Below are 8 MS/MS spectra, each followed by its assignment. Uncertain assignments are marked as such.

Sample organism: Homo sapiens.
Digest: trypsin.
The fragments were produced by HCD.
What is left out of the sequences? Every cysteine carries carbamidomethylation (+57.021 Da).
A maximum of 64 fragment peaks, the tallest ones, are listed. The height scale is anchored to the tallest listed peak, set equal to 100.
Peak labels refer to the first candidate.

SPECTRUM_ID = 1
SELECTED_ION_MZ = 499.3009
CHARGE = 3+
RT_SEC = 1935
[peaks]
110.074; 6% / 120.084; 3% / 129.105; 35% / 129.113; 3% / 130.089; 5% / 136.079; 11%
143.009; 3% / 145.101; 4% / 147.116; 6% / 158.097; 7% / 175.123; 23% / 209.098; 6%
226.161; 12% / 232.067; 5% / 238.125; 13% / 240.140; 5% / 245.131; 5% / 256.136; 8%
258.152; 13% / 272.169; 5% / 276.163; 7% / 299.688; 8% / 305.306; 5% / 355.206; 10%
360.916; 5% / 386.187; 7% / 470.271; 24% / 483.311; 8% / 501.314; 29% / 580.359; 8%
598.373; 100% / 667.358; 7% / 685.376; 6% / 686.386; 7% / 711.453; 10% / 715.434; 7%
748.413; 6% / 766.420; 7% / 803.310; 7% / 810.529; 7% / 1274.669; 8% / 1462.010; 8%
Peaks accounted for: y6+ (711.453), b7+ (686.386)
Interpretation: QKGVTTAVIPPKEK
P(correct): 0.60
Neutral mass: 1494.881 Da

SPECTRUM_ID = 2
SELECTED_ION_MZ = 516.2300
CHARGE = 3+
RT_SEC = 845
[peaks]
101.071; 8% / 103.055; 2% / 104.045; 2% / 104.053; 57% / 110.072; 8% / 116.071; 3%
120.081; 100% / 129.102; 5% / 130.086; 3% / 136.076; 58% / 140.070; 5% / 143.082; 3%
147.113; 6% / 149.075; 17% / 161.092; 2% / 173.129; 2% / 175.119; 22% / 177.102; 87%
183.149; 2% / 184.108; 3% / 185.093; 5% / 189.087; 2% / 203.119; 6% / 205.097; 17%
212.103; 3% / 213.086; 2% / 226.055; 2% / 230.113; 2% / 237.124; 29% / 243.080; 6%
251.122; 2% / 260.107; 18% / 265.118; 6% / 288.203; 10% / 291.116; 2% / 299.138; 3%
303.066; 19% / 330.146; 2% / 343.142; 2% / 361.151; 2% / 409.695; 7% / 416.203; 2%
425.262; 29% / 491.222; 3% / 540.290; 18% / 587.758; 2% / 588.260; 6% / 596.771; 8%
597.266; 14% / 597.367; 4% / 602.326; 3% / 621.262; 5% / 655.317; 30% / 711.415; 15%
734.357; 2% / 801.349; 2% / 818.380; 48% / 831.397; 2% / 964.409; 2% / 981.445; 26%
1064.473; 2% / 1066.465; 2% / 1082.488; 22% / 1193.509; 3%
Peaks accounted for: imm. F (120.081), a2+ (177.102), imm. Y (136.076), imm. M (104.053), y6+ (818.380), y5+ (655.317), y3+ (425.262), internal TY-CO (237.124), y7+ (981.445), y1+ (175.119), y8+ (1082.488), internal MQ (260.107), y4+ (540.290), b2+ (205.097), y9-NH3++ (597.266), y2+ (288.203), y9-H2O++ (596.771), imm. H (110.072), imm. Q (101.071), y6++ (409.695), internal TY (265.118), internal QT-H2O (212.103), y7++ (491.222), y8-H2O+ (1064.473), internal MQT-H2O (343.142), internal MQT (361.151), y7-NH3+ (964.409), internal QT (230.113), y6-NH3+ (801.349)
Interpretation: GFMQTYYDDHLR isolated at M+1
P(correct): 0.85
Explained intensity: 81%; Backbone bonds with an ion: 9 of 11; Neutral mass: 1545.668 Da (M+1 peak)

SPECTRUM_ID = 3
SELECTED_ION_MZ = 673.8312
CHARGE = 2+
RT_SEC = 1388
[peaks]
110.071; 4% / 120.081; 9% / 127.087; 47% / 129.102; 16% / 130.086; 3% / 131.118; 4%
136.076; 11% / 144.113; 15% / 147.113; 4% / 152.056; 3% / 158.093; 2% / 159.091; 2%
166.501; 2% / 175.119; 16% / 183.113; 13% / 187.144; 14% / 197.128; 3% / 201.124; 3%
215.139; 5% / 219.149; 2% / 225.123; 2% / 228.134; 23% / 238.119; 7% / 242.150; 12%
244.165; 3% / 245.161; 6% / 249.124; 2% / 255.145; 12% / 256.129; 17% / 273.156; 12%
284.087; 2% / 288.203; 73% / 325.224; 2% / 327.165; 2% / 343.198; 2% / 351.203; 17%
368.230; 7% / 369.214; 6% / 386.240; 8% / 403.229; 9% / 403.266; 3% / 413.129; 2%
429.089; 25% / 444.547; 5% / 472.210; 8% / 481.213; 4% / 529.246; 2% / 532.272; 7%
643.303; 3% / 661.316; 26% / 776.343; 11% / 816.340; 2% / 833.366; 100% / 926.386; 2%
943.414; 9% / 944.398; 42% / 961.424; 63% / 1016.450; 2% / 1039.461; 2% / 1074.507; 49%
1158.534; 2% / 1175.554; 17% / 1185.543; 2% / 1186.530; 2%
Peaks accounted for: y7+ (833.366), y2+ (288.203), y8+ (961.424), y9+ (1074.507), y8-NH3+ (944.398), y5+ (661.316), y10+ (1175.554), b2-NH3+ (256.129), y1+ (175.119), a1+ (144.113), internal TI-CO (187.144), b2+ (273.156), internal IQ (242.150), b2-H2O+ (255.145), y6+ (776.343), y3+ (403.229), y8-H2O+ (943.414), y8-H2O++ (472.210), b3+ (386.240), y4+ (532.272), b3-H2O+ (368.230), a2+ (245.161), b3-NH3+ (369.214), internal TI (215.139), y8++ (481.213), internal TI-H2O (197.128), y5-H2O+ (643.303), y10-NH3+ (1158.534), y9-NH3++ (529.246), y7-NH3+ (816.340), internal TIQ (343.198), y1-NH3+ (158.093)
Interpretation: [Carbamyl]-KTIQGDEEDLR
P(correct): 0.98
Explained intensity: 71%; Backbone bonds with an ion: 10 of 10; Neutral mass: 1345.648 Da

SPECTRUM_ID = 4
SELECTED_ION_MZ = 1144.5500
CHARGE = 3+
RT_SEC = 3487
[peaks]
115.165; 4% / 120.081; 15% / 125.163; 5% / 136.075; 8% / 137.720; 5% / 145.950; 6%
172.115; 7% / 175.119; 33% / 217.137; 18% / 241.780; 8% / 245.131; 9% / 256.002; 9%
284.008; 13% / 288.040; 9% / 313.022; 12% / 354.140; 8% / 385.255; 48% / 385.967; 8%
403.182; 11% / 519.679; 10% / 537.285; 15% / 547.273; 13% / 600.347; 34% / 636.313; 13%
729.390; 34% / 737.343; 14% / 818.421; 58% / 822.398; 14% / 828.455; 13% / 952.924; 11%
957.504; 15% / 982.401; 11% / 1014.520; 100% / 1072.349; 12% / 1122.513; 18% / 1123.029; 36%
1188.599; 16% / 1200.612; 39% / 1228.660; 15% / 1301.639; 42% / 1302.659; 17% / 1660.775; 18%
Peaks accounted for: y9+ (1014.520), b9-H2O+ (818.421), y3+ (385.255), y11+ (1301.639), y10+ (1200.612), y5+ (600.347), y6+ (729.390), y1+ (175.119), y20++ (1122.513), y14+ (1660.775), b13+ (1188.599), y8+ (957.504), imm. F (120.081), y7+ (828.455), b6-H2O+ (547.273)
Interpretation: VGGFGFVATPSPAPGVNESPMMTWGEVENTPLR
P(correct): 0.90
Explained intensity: 62%; Backbone bonds with an ion: 11 of 32; Neutral mass: 3430.628 Da

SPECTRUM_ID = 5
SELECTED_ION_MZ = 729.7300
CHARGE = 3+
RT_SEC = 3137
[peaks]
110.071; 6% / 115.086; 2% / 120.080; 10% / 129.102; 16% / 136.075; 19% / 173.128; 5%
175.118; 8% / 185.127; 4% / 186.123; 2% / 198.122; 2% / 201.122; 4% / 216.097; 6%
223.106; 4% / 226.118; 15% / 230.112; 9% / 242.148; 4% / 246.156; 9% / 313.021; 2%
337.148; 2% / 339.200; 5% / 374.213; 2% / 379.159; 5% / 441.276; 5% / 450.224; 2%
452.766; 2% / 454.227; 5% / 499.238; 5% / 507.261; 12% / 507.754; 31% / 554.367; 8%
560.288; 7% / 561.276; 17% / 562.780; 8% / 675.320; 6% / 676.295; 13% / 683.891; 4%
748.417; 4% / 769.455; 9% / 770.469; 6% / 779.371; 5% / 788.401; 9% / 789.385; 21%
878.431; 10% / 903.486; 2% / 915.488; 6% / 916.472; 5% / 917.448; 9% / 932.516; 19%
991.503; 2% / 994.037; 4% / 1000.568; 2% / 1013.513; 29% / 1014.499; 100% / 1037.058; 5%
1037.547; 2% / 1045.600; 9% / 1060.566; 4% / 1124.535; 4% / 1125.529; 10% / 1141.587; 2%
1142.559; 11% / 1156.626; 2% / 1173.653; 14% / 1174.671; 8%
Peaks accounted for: y8+ (1014.499), y8++ (507.754), imm. Y (136.075), b9+ (932.516), internal QP (226.118), b11+ (1173.653), y9+ (1142.559), y9-NH3+ (1125.529), b10+ (1045.600), y2+ (246.156), y7+ (917.448), b8+ (769.455), y6+ (788.401), b6+ (554.367), y9-H2O++ (562.780), y1+ (175.118), y4+ (560.288), y5+ (675.320), b9-NH3+ (915.488), internal TN (216.097), internal LQP (339.200), y8-NH3++ (499.238), internal TNY (379.159), b5+ (441.276), internal LQ (242.148), internal LA (185.127), b14-NH3++ (748.417), y9-H2O+ (1124.535), internal QP-CO (198.122), b2+ (186.123), y3+ (374.213), y7-H2O++ (450.224), b11-NH3+ (1156.626)
Interpretation: GKLAALTNYLQPQ[Deamidated]LDWQAR
P(correct): 0.40
Alternatives: GKLAALTNYLQPQLDWQAR isolated at M+1 (0.30); GKLAALTNYLQPQLDWQ[Deamidated]AR (0.20)
Neutral mass: 2186.168 Da

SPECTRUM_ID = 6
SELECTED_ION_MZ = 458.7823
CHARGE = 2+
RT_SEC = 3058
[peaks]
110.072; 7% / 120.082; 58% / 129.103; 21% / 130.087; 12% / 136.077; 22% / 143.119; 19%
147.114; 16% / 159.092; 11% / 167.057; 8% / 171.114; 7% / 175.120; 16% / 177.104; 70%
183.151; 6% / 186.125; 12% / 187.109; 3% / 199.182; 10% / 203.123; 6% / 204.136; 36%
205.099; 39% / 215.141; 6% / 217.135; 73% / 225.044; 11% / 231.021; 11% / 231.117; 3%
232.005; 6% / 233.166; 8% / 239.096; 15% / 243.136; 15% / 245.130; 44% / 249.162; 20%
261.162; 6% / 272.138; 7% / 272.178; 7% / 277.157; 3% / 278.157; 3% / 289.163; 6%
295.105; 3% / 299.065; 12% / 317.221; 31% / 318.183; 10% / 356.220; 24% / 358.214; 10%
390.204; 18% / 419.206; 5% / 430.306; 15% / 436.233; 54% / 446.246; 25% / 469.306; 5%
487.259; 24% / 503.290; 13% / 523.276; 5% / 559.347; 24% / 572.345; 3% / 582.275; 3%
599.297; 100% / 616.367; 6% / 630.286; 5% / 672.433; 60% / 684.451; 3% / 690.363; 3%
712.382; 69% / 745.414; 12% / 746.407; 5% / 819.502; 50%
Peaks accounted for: a2+ (217.135), y6+ (672.433), imm. F (120.082), y7+ (819.502), b2+ (245.130), y2+ (204.136), y3+ (317.221), y5+ (559.347), internal IEI (356.220), b4+ (487.259), y1-H2O+ (129.103), internal FIE (390.204), y1+ (147.114), y4+ (430.306), internal FIEI (503.290), y1-NH3+ (130.087), y2-H2O+ (186.125), b3+ (358.214), internal IEII (469.306), y2-NH3+ (187.109)
Interpretation: PFIEIIGK
P(correct): 0.99
Explained intensity: 45%; Backbone bonds with an ion: 7 of 7; Neutral mass: 915.550 Da

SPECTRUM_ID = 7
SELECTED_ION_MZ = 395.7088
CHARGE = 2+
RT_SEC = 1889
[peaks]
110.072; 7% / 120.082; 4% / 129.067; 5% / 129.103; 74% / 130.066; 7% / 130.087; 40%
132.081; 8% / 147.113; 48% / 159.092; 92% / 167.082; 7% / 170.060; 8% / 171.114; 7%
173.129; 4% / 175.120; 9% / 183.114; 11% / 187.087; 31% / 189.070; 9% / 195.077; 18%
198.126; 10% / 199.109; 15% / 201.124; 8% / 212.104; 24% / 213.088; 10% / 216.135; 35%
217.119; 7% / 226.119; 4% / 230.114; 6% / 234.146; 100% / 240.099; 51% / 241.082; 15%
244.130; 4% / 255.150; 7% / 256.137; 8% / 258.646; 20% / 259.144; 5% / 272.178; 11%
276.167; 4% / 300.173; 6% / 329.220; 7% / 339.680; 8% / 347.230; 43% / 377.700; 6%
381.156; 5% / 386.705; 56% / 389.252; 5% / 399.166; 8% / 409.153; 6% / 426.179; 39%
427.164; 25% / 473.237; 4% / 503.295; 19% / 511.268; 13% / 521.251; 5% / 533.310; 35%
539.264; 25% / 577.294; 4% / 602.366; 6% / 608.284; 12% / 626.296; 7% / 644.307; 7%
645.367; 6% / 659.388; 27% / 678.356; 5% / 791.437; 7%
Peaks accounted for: y2+ (234.146), imm. W (159.092), y1-H2O+ (129.103), prec-H2O++ (386.705), b2-H2O+ (240.099), y1+ (147.113), y3+ (347.230), y1-NH3+ (130.087), b3-H2O+ (426.179), y2-H2O+ (216.135), y4+ (533.310), b3-NH3+ (427.164), b4-H2O+ (539.264), y4-NH3++ (258.646), b2-NH3+ (241.082), internal LS-H2O (183.114), internal WL-CO (272.178), internal LS (201.124), b5-H2O+ (626.296), y3-H2O+ (329.220), b5+ (644.307), y2-NH3+ (217.119), internal WL (300.173), a2+ (230.114), internal LS-CO (173.129)
Interpretation: QEWLSK
P(correct): 0.98
Explained intensity: 68%; Backbone bonds with an ion: 4 of 5; Neutral mass: 789.403 Da

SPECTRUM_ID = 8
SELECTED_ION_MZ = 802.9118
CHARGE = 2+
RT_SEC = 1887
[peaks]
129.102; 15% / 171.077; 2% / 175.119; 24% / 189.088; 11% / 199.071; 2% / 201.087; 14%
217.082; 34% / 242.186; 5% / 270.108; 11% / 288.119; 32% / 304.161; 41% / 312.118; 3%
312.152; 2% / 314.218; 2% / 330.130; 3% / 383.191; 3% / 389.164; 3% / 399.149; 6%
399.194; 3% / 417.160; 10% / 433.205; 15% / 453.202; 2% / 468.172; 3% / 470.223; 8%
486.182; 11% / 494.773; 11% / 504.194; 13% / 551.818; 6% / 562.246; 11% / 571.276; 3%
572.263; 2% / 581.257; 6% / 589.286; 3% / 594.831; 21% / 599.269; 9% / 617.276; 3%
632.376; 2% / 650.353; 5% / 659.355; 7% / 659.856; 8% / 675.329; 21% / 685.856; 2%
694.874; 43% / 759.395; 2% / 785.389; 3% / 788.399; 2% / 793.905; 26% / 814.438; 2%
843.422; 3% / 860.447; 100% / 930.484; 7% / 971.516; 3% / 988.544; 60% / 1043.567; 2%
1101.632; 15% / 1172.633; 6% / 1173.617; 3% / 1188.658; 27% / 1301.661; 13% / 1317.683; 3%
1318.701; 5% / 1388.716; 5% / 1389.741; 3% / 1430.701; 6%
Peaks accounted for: y7+ (860.447), y8+ (988.544), y12++ (694.874), y2+ (304.161), b2+ (217.082), b3+ (288.119), y10+ (1188.658), prec-H2O++ (793.905), y1+ (175.119), y5+ (675.329), y10++ (594.831), y9+ (1101.632), y3+ (433.205), internal EA (201.087), b12+ (1301.661), b5+ (504.194), b5-H2O+ (486.182), a2+ (189.088), y8++ (494.773), b3-H2O+ (270.108), y4+ (562.246), b4+ (417.160), b6-H2O+ (599.269), y11++ M+1 (659.856), y11++ (659.355), b9+ (930.484), b4-H2O+ (399.149), b13+ (1430.701), internal LK (242.186), y11-H2O++ (650.353), a6+ (589.286), y7-NH3+ (843.422), a4+ (389.164), b6+ (617.276), y8-NH3+ (971.516), internal EAE-H2O (312.118), internal EAE (330.130), b10+ (1043.567), y13++ (759.395), b2-H2O+ (199.071), internal KGK (314.218)
Interpretation: SEAESLKGKLEEER
P(correct): 0.99
Explained intensity: 88%; Backbone bonds with an ion: 12 of 13; Neutral mass: 1603.809 Da